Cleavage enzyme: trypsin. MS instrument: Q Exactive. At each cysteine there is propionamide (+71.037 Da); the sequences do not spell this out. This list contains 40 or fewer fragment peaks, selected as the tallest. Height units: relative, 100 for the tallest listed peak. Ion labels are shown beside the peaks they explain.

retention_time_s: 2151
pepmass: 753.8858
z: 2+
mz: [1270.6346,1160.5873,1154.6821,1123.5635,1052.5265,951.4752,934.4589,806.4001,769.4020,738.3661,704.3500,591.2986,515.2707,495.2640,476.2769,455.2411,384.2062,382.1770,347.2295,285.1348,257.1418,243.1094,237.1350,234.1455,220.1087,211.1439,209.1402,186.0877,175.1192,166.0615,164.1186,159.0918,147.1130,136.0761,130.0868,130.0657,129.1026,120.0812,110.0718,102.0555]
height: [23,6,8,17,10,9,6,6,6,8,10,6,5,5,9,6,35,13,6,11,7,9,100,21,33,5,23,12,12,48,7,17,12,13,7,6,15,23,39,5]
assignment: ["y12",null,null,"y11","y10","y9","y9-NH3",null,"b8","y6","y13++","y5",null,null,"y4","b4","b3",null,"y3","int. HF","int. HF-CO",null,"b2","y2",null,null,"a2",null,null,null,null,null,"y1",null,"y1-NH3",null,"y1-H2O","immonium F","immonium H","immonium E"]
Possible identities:
1. VHFATGGVFDEISK (confident)
Error: +3.7 ppm
Matched intensity: 67%